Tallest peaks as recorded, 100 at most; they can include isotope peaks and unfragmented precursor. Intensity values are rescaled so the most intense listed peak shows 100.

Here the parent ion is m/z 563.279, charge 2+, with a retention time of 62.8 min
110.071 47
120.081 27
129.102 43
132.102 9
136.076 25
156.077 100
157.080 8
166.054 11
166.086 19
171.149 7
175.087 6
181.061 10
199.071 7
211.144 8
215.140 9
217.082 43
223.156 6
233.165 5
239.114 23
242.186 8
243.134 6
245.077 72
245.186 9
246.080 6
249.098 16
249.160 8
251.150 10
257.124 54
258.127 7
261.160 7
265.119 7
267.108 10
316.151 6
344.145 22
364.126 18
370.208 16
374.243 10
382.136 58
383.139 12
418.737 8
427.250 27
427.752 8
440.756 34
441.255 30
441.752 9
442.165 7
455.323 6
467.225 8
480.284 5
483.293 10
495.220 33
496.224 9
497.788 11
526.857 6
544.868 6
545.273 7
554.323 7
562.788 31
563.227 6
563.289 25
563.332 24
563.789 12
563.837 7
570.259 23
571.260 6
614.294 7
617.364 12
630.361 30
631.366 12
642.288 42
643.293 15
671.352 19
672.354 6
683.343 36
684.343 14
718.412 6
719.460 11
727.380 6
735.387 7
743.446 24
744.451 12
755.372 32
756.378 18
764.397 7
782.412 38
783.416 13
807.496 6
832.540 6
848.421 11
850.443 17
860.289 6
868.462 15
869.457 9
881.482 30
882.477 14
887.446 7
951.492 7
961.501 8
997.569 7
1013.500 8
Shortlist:
* DEVVLKFEM[+15.9949] - high
Cleavages seen: 6 of 8; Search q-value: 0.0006; Source protein: Procollagen-lysine,2-oxoglutarate 5-dioxygenase 1 (PLOD1, Q02809); Protein's organism: Homo sapiens; Precursor neutral mass: 1124.543 Da; Order not shown by the fragments: D1-E2, F7-E8
Assignments:
166.054	y1
442.165	y3
570.259	y4
683.343	y5
782.412	y6
881.482	y7
245.077	b2
344.145	b3
718.412	y6-CH4SO
764.397	y6-H2O
217.082	a2
316.151	a3
120.081	immonium F
246.080	b2 iso1
571.260	y4 iso1
684.343	y5 iso1
783.416	y6 iso1
Another precursor seems to contribute: DEHLFIITH [z=2] - y1 156.077, y2 257.124, y3 370.208, b3 382.136, y4 483.293, b4 495.220, y5 630.361, b5 642.288, y6 743.446, b6 755.372, b7 868.462

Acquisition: Sample organism: Homo sapiens. Conditions of this sample: extract: HLA-I bound peptides (immunoprecipitation). Note that the peptides were measured with no protease digestion. The instrument was Orbitrap Fusion Lumos, and the fragmentation method was HCD.